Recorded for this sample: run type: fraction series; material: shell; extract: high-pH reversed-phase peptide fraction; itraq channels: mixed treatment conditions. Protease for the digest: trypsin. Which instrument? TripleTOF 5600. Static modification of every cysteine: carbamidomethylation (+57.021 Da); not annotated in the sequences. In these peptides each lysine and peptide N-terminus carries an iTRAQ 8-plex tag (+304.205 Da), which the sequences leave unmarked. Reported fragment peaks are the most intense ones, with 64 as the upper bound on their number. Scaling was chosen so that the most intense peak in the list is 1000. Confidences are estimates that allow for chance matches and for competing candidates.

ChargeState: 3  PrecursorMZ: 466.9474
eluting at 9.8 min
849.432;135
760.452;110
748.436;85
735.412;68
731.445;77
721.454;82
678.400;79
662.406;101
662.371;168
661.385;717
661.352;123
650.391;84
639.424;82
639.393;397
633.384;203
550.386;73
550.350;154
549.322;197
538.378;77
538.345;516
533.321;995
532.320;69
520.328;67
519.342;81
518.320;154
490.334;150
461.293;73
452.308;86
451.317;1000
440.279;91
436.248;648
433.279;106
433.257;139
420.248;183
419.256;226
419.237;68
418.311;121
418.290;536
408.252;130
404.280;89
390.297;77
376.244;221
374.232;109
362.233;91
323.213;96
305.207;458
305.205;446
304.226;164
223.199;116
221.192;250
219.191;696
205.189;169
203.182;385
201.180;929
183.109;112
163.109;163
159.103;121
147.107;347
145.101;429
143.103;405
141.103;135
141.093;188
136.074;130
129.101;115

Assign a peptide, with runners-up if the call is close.
LDQVTSK
Match probability: 0.98
Could also be: none close

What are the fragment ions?
451.317 = y1 | 533.321 = b2 | 661.385 = b3 | 418.290 = b1 | 538.345 = y2 | 639.393 = y3 | 633.384 = a3 | 760.452 = b4 | 390.297 = a1

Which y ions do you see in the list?
y1, y2 and y3.

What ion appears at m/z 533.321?
m/z 533.321 represents b2, namely the first 2 residues (LD), charge 1+.